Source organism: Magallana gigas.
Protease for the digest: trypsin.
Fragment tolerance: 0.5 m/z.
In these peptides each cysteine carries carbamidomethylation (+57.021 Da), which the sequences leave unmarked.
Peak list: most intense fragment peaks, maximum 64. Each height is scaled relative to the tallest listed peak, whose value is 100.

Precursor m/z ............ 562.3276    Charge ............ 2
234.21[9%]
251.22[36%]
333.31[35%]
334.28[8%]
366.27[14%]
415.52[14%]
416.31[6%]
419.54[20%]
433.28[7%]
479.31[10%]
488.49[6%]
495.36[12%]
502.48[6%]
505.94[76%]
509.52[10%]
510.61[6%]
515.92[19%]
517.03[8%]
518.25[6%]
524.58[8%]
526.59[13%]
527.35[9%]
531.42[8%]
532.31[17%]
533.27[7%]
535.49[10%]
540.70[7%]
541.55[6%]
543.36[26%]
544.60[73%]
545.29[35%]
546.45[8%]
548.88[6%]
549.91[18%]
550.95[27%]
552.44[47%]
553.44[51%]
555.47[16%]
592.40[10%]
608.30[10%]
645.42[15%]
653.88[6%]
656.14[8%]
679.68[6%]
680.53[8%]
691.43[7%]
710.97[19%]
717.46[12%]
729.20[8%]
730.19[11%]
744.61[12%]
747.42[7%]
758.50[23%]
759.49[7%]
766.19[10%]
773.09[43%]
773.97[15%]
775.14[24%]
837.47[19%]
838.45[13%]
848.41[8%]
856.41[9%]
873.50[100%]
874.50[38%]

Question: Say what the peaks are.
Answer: y8 at 873.50; y9(2+) at 505.94; precursor-H2O(2+) at 553.44; y8 iso1 at 874.50; b2 at 251.22; y7 at 758.50; y5 at 532.31; y6 at 645.42; b3 at 366.27; b4 at 479.31; b5 at 592.40; b6 at 691.43; y7 iso1 at 759.49; y5 iso1 at 533.27; y4 at 433.28

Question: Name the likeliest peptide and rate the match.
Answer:
1. LHDLIVQGTK | very strong, 99%

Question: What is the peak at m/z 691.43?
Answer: The signal at m/z 691.43 corresponds to b6, namely the first 6 residues (LHDLIV), charge 1+.